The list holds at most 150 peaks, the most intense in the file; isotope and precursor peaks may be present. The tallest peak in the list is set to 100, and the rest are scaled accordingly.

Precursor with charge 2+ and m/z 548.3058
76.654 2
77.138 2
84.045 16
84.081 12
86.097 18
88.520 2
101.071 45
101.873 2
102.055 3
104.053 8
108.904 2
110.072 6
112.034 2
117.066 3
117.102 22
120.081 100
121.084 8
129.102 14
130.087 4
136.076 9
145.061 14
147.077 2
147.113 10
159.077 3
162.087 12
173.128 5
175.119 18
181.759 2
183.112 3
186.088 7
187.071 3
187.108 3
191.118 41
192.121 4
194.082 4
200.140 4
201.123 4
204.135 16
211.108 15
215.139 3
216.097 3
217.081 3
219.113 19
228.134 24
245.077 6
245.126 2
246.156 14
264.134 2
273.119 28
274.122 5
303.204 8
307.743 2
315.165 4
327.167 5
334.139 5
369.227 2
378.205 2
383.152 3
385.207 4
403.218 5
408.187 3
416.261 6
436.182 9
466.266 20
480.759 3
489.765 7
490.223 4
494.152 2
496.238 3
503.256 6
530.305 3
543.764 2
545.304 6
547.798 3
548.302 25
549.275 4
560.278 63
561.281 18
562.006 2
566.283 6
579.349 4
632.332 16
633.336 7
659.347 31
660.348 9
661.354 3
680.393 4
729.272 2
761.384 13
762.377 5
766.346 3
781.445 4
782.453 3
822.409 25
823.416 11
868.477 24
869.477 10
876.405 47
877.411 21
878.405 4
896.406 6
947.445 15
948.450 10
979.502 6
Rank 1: VQSTTIYVGK
Estimated confidence: 0.99
Modifications: none | Precursor mass error: -0.1 ppm | Share of listed intensity explained: 29% | Cleavages seen: 8 of 9
Fragment assignments: immonium Q-NH3 at 84.045; immonium K-NH3 at 84.081; immonium L/I at 86.097; immonium Q at 101.071; y1-H2O at 129.102; y1-NH3 at 130.087; immonium Y at 136.076; y1 at 147.113; y2-NH3 at 187.108; a2 at 200.140; y2 at 204.135; b2-NH3 at 211.108; b2 at 228.134; y3 at 303.204; b3 at 315.165; y4 at 466.266; y9-H2O 2+ at 489.765; precursor 2+ at 548.302; y5 at 579.349; y6 at 680.393; y7 at 781.445; y7 isotope at 782.453; y8 at 868.477; y8 isotope at 869.477; y9-NH3 at 979.502
Likely co-fragmented peptide: FADESEQIR (2+, m/z 547.76): y1 at 175.119; b2 at 219.113; b3 at 334.139; y3 at 416.261; y4 at 545.304; y5 at 632.332; y6 at 761.384; y7 at 876.405; y8 at 947.445

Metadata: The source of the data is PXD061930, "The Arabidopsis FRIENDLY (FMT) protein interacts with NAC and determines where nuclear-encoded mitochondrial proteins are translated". The sample under study is from Arabidopsis thaliana. Digested with trypsin. Instrument = Q Exactive Plus.